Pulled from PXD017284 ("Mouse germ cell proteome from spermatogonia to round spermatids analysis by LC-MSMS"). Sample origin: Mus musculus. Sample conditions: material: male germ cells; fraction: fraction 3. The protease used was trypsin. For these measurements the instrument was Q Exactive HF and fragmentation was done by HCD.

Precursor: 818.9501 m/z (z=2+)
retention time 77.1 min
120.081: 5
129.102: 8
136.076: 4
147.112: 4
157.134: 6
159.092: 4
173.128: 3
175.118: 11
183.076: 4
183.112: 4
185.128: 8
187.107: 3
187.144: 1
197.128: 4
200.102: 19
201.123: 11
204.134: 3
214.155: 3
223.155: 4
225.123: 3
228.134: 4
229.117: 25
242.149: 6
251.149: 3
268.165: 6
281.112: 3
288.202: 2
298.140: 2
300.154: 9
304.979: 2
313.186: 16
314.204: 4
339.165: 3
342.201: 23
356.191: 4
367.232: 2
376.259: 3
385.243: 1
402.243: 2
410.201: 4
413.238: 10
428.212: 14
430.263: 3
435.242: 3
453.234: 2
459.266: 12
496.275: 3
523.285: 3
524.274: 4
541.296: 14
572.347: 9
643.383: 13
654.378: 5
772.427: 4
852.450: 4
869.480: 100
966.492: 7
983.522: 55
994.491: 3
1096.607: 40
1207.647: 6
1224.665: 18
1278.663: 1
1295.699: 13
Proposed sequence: IDIAQLNPEALGNIR [0.99]
PTMs: none; Theoretical neutral mass: 1635.8944 Da; Precursor error: -5.4 ppm; Explained intensity: 84%; Bonds covered: 13 of 14; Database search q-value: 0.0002; Species: Mus musculus; Residues whose order the peaks leave open: I1-D2
Marked peaks:
157.134,int. IA-CO
175.118,y1
185.128,int. IA
200.102,int. AQ
201.123,a2
214.155,int. QL-CO
228.134,int. LN
229.117,b2
242.149,int. QL
288.202,y2
298.140,int. PEA
300.154,int. DIA
313.186,int. IAQ
314.204,a3
342.201,b3
356.191,int. QLN
385.243,a4
402.243,y3
413.238,b4
428.212,int. DIAQ
435.242,y8(2+)
459.266,y4
523.285,b5-H2O
524.274,b5-NH3
541.296,b5
572.347,y5
643.383,y6
654.378,b6
772.427,y7
852.450,y8-NH3
869.480,y8
966.492,y9-NH3
983.522,y9
1096.607,y10
1207.647,y11-NH3
1224.665,y11
1278.663,y12-NH3
1295.699,y12